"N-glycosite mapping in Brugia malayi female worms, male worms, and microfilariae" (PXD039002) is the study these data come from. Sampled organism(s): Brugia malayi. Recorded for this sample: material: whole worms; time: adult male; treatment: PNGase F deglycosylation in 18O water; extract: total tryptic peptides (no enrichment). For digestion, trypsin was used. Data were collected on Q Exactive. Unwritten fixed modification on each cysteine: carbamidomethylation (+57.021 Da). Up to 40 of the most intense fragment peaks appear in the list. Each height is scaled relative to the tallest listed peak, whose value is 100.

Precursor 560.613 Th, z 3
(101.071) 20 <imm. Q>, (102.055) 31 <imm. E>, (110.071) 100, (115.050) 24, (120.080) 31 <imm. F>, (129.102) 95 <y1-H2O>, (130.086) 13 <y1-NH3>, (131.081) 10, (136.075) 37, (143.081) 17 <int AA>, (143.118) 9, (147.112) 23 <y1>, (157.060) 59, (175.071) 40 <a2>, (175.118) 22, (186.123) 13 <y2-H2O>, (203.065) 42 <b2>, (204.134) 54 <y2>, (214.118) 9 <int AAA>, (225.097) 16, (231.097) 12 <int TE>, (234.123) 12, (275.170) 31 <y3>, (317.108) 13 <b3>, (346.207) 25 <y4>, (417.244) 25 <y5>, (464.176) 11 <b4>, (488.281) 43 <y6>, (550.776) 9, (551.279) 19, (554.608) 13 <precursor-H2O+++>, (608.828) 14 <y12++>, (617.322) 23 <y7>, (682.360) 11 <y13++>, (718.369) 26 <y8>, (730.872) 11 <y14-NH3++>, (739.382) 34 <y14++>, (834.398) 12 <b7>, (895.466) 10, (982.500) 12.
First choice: SDNFKLEQTEAAAAGK
Chance of being right: 0.99
Modifications: none; Explained intensity: 67%; Bonds covered: 12 of 15; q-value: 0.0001; Neutral mass: 1678.817 Da